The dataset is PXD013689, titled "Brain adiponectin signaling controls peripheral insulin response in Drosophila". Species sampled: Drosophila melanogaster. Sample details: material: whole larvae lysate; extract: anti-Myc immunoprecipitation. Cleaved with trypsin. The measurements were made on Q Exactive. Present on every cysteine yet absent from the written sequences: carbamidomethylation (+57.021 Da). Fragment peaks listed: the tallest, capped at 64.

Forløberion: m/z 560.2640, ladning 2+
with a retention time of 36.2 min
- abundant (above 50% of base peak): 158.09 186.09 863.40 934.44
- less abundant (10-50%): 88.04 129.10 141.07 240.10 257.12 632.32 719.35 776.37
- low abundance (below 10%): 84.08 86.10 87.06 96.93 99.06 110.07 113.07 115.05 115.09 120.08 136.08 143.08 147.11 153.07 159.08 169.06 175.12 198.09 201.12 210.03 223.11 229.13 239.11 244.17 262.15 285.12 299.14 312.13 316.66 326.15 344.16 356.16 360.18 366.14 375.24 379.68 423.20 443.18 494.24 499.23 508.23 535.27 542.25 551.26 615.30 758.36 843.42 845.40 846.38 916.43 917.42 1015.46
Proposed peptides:
1) NAASGSPCISR [0.99]
Modifications: only the fixed ones | Formula: C43H74N16O17S | Calculated monoisotopic mass: 1118.5139 Da | Precursor mass error: -0.4 ppm | Share of listed intensity explained: 85% | Cleavages seen: 9 of 10 | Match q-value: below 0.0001 | Order not fixed by the main ion series: N1-A2
Peak annotations: 86.10 imm L/I, 87.06 a1, 115.09 internal-AA-CO, 141.07 internal-AS-H2O, 143.08 internal-AA, 158.09 a2, 159.08 internal-AS, 169.06 b2-NH3, 175.12 y1, 186.09 b2, 201.12 internal-IS, 229.13 a3, 239.11 b3-H2O, 240.10 b3-NH3, 257.12 b3, 262.15 y2, 316.66 y5 2+, 326.15 b4-H2O, 344.16 b4, 360.18 y6 2+, 375.24 y3, 379.68 y7-H2O 2+, 423.20 y8-H2O 2+, 494.24 y10-H2O 2+, 535.27 y4, 551.26 p-H2O 2+, 632.32 y5, 719.35 y6, 758.36 y7-H2O, 776.37 y7, 845.40 y8-H2O, 846.38 y8-NH3, 863.40 y8, 916.43 y9-H2O, 917.42 y9-NH3, 934.44 y9